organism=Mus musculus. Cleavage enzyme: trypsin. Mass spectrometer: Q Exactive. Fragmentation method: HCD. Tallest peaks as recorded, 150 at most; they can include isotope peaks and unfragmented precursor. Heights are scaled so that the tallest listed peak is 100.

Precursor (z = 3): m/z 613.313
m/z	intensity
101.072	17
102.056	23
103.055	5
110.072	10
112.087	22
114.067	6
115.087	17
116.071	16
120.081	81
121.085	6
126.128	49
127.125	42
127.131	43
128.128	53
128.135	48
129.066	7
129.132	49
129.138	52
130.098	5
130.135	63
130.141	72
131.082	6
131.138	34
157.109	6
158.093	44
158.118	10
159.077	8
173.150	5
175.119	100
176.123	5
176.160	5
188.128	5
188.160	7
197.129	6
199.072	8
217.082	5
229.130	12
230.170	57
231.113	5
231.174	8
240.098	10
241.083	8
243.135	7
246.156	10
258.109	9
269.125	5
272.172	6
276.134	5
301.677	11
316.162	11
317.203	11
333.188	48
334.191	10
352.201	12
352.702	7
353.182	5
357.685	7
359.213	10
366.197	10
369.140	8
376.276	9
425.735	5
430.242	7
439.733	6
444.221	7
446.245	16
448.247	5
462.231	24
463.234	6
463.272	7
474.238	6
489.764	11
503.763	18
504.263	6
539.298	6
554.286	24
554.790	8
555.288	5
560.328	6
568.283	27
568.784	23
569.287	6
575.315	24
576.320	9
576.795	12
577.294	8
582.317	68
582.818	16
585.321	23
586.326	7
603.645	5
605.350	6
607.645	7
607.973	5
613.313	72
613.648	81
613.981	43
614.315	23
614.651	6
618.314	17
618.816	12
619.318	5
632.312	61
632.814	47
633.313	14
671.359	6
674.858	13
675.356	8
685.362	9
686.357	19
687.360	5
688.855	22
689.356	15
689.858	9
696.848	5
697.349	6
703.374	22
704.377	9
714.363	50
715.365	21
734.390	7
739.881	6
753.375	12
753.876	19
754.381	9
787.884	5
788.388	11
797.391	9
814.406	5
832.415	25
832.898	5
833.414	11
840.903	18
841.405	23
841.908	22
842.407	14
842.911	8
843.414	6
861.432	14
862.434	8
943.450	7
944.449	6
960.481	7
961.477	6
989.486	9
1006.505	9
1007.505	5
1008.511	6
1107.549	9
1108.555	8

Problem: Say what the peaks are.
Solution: 175.12 is y1, 246.16 is y2, 333.19 is y3, 462.23 is y4, 575.32 is y5, 703.37 is y6, 832.42 is y7, 960.48 is y8, 1107.55 is y9, 696.85 is y11^2+, 317.20 is b1, 446.25 is b2, 301.68 is b3^2+, 366.20 is b4^2+, 439.73 is b5^2+, 503.76 is b6^2+, 568.28 is b7^2+, 632.31 is b8^2+, 688.86 is b9^2+, 753.38 is b10^2+, 157.11 is y1-H2O, 158.09 is y1-NH3, 229.13 is y2-NH3, 316.16 is y3-NH3, 444.22 is y4-H2O, 685.36 is y6-H2O, 814.41 is y7-H2O, 943.45 is y8-NH3, 585.32 is b3-NH3, 714.36 is b4-NH3, 357.69 is b4-NH3^2+, 861.43 is b5-NH3, 989.49 is b6-NH3, 787.88 is b11-H2O^2+, 613.31 is precursor^3+, 131.08 is internal SA-CO, 159.08 is internal SA, 199.07 is internal ES-H2O, 217.08 is internal ES, 240.10 is internal QE-H2O, 243.14 is internal LE, 258.11 is internal QE, 276.13 is internal FQ, 101.07 is imm(Q), 102.06 is imm(E), 112.09 is imm(R-NH3), 120.08 is imm(F), 230.17 is intact tag, 126.13 is reporter, 127.13 is reporter, 127.13 is reporter, 128.13 is reporter, 128.14 is reporter, 129.13 is reporter, 129.14 is reporter, 130.14 is reporter, 130.14 is reporter, 131.14 is reporter, 121.09 is imm(F) M+1, 176.12 is y1 M+1, 231.17 is intact tag M+1, 334.19 is y3 M+1, 463.23 is y4 M+1, 504.26 is b6^2+ M+1, 568.78 is b7^2+ M+1, 569.29 is b7^2+ M+2, 576.32 is y5 M+1, 586.33 is b3-NH3 M+1, 613.65 is precursor^3+ M+1, 613.98 is precursor^3+ M+2, 614.32 is precursor^3+ M+3, 632.81 is b8^2+ M+1, 633.31 is b8^2+ M+2, 689.36 is b9^2+ M+1, 689.86 is b9^2+ M+2, 697.35 is y11^2+ M+1, 704.38 is y6 M+1, 715.37 is b4-NH3 M+1, 753.88 is b10^2+ M+1, 754.38 is b10^2+ M+2, 833.41 is y7 M+1, 862.43 is b5-NH3 M+1, 944.45 is y8-NH3 M+1, 961.48 is y8 M+1, 1108.56 is y9 M+1

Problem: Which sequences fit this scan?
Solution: {"[TMT6plex]-SEREFQEQLESAR": 0.99}